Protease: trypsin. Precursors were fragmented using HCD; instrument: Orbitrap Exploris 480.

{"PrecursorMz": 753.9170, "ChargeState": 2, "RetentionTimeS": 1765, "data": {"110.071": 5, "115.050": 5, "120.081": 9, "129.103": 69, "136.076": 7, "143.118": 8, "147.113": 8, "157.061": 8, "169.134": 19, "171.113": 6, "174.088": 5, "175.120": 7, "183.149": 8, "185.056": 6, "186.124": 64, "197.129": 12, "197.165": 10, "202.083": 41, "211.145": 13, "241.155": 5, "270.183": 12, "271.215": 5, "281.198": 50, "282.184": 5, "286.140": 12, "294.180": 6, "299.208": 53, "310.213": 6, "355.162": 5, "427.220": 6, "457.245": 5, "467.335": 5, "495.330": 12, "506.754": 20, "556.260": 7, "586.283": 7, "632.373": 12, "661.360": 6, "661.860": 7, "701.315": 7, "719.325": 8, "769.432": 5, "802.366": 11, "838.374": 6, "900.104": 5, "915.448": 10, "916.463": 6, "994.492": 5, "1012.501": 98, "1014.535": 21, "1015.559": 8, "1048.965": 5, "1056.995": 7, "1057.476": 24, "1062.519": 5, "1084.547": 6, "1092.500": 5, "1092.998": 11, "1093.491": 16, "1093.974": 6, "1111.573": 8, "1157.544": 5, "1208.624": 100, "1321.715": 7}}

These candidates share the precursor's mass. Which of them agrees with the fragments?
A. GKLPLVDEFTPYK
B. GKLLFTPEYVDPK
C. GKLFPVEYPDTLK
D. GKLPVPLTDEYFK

Answer: D
Matched ions (b and y): 7 for A, 6 for B, 6 for C and 16 for D.

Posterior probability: 99%
Explained peaks: [(120.081, "imm(F)"), (129.103, "y1-H2O"), (136.076, "imm(Y)"), (147.113, "y1"), (169.134, "int. PV-CO"), (183.149, "int. LP-CO"), (186.124, "b2"), (197.129, "int. PV"), (211.145, "int. LP"), (271.215, "a3"), (281.198, "b3-H2O"), (282.184, "b3-NH3"), (294.180, "y2"), (299.208, "b3"), (310.213, "int. LPV"), (427.220, "int. PLTD"), (457.245, "y3"), (467.335, "a5"), (495.330, "b5"), (506.754, "y8(2+)"), (556.260, "int. PLTDE"), (586.283, "y4"), (661.360, "y11(2+)"), (661.860, "y11(2+) isotope"), (701.315, "y5"), (719.325, "int. PLTDEY"), (802.366, "y6"), (915.448, "y7"), (994.492, "y8-H2O"), (1012.501, "y8"), (1111.573, "y9"), (1208.624, "y10"), (1321.715, "y11")]